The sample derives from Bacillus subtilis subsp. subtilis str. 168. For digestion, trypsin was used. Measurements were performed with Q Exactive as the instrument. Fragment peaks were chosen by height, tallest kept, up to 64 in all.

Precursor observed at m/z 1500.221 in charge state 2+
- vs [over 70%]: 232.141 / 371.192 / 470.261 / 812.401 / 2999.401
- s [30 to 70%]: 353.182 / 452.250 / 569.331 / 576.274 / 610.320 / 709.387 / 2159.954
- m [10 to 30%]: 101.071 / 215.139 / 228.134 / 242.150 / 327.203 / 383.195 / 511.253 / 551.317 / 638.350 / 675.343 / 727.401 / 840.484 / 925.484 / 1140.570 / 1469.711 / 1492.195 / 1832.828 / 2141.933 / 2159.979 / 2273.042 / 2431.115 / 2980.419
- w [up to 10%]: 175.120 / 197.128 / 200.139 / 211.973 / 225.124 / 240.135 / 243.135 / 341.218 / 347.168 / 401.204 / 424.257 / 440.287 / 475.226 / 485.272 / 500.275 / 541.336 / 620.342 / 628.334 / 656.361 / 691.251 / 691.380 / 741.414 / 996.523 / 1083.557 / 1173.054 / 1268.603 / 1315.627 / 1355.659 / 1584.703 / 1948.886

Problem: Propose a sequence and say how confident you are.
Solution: EIQVVSAIPDDFTDNSQGSAIHVTQDGR
Est. probability: 99%

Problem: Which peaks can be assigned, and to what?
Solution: 371.192 = b3; 470.261 = b4; 812.401 = y7; 232.141 = y2; 2159.954 = y20; 576.274 = y5; 353.182 = b3-H2O; 709.387 = b7-H2O; 569.331 = b5; 452.250 = b4-H2O; 675.343 = y6; 1469.711 = y14; 727.401 = b7; 1140.570 = y11; 840.484 = b8; 925.484 = y8; 2141.933 = y20-H2O; 2431.115 = y23; 2273.042 = y21; 327.203 = int(QVV); 228.134 = int(QV); 638.350 = b6-H2O; 551.317 = b5-H2O; 242.150 = int(IQ); 215.139 = a2; 101.071 = Imm-Q; 225.124 = b2-H2O; 996.523 = y9; 347.168 = y3; 341.218 = int(IQV); 656.361 = b6; 243.135 = b2; 1083.557 = y10; 175.120 = y1; 475.226 = y4; 200.139 = int(QV-CO); 1355.659 = y13; 541.336 = a5; 440.287 = int(IQVV)

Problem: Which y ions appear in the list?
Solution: y1, y2, y3, y4, y5, y6, y7, y8, y9, y10, y11, y13, y14, y20, y21 and y23.